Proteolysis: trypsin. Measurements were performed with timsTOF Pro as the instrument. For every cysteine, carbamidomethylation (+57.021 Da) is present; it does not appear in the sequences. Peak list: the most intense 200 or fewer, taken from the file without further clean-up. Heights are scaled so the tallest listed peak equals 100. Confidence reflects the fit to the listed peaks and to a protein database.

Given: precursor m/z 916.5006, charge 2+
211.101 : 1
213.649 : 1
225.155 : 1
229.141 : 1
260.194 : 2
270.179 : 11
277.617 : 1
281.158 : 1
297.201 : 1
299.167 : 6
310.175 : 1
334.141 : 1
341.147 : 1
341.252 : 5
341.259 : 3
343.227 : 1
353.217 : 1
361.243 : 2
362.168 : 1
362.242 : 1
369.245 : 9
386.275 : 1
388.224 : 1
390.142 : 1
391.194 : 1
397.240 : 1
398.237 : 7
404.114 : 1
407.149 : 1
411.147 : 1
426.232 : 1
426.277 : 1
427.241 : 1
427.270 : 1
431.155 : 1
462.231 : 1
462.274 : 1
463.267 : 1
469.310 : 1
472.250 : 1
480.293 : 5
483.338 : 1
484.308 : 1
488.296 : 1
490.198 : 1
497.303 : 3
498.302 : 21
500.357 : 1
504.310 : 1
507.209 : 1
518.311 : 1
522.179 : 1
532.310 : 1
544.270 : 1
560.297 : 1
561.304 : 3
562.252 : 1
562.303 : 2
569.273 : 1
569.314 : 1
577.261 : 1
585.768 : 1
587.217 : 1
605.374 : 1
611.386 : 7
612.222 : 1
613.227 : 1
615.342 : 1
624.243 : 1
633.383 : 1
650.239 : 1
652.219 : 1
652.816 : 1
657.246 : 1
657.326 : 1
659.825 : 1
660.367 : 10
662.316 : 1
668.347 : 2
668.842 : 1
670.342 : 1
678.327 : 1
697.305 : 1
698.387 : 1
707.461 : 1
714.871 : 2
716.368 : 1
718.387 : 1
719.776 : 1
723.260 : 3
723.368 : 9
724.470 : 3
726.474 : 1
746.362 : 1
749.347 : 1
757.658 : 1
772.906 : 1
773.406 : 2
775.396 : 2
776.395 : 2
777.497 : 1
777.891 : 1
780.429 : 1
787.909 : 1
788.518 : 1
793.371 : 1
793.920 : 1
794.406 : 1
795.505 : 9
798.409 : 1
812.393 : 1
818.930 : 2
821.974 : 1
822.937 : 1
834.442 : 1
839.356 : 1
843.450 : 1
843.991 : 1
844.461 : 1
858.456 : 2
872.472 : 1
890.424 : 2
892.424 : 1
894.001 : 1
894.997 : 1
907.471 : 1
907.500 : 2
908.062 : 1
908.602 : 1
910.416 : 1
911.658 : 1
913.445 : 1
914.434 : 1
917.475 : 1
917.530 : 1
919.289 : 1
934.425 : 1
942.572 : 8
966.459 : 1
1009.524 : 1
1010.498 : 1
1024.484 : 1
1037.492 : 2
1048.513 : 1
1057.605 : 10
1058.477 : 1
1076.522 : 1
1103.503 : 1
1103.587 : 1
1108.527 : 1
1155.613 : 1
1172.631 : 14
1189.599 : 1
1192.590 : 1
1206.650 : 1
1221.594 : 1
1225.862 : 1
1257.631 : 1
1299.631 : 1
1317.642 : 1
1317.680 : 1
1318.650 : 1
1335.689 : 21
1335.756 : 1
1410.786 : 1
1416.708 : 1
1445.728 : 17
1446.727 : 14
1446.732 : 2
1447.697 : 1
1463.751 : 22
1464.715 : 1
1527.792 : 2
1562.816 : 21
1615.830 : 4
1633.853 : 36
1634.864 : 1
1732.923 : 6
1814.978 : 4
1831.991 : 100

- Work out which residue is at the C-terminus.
  The residue is lysine (K).

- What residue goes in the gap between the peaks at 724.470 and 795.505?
  Here the gap is 71.035, a match for alanine (A) with its residue mass of 71.037.

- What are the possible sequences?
  VVAVQYDDFALIHTIK
Est. probability: 99%

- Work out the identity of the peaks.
  y2 at 260.194, b3 at 270.179, DFA internal at 334.141, a4 at 341.252, y3 at 361.243, b4 at 369.245, VQY internal at 391.194, VAVQ internal at 398.237, AVQY internal at 462.231, a5 at 469.310, y4-H2O at 480.293, b5 at 497.303, y4 at 498.302, QYDD internal at 522.179, y5 at 611.386, b6 at 660.367, y11^2+ at 668.347, y12-H2O^2+ at 723.368, y6 at 724.470, y13-H2O^2+ at 772.906, y13-NH3^2+ at 773.406, b7 at 775.396, b7 13C at 776.395, y7-H2O at 777.497, b14-H2O^2+ at 777.891, y7 at 795.505, b15-H2O^2+ at 834.442, b15^2+ at 843.450, y15-NH3^2+ at 858.456, b8 at 890.424, p-H2O^2+ at 907.500, y8 at 942.572, b9 at 1037.492, y9 at 1057.605, b10 at 1108.527, y10-NH3 at 1155.613, y10 at 1172.631, b12-NH3 at 1317.680, y11 at 1335.689, y12-H2O at 1445.728, y12-H2O 13C at 1446.727, y12-H2O 13C at 1446.732, y12 at 1463.751, y13 at 1562.816, y14-H2O at 1615.830, y14 at 1633.853, y14 13C at 1634.864, y15 at 1732.923, p at 1831.991

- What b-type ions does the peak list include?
  b3, b4, b5, b6, b7, b8, b9, b10 and b15.